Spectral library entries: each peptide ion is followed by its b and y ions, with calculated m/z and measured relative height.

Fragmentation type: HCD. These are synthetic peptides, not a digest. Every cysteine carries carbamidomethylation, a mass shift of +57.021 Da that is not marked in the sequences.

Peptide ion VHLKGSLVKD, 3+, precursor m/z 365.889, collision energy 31
134.045,56 <y1+>
237.135,100 <b2+>
237.650,4 <y4++>
262.140,100 <y2+>
268.171,5 <b5++>
281.166,1 <y5++>
311.687,3 <b6++>
350.219,33 <b3+>
361.208,44 <y3+>
368.229,15 <b7++>
373.724,18 <y7++>
430.266,16 <y8++>
474.292,11 <y4+>
478.314,3 <b4+>
498.795,27 <y9++>
535.335,4 <b5+>
561.324,5 <y5+>
618.346,27 <y6+>
622.367,4 <b6+>
735.451,27 <b7+>
746.441,15 <y7+>
834.520,1 <b8+>
859.525,4 <y8+>

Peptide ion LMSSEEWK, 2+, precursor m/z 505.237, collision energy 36
147.113,23 <y1+>
245.132,14 <b2+>
332.164,2 <b3+>
333.192,86 <y2+>
462.235,14 <y3+>
678.309,15 <y5+>
765.341,100 <y6+>
896.382,30 <y7+>

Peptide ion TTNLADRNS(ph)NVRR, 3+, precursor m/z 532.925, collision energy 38
175.119,100 <y1+>
203.103,53 <b2+>
215.648,4 <y3++>
272.669,8 <y4++>
317.146,17 <b3+>
430.230,6 <b4+>
548.754,5 <y8++>
584.273,17 <y9++>
697.836,11 <y11++>

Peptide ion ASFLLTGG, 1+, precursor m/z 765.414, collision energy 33
133.061,2 <y2+>
159.076,9 <b2+>
234.108,21 <y3+>
306.145,100 <b3+>
347.193,8 <y4+>
419.229,74 <b4+>
460.277,2 <y5+>
532.313,11 <b5+>
633.361,6 <b6+>

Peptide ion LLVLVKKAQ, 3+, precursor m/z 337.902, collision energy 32
147.076,19 <y1+>
218.114,7 <y2+>
227.175,16 <b2+>
287.190,12 <y5++>
326.244,16 <b3+>
343.732,33 <y6++>
346.208,78 <y3+>
393.266,12 <y7++>
474.303,100 <y4+>
573.372,67 <y5+>
686.456,54 <y6+>

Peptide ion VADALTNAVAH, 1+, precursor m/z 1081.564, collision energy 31
156.077,49 <y1+>
171.113,4 <b2+>
227.114,65 <y2+>
286.140,20 <b3+>
326.182,34 <y3+>
357.177,36 <b4+>
397.219,34 <y4+>
470.261,31 <b5+>
511.262,33 <y5+>
571.309,14 <b6+>
612.310,38 <y6+>
685.352,26 <b7+>
725.394,10 <y7+>
756.389,100 <b8+>
796.431,16 <y8+>
855.457,21 <b9+>
911.458,6 <y9+>
926.494,11 <b10+>
982.495,3 <y10+>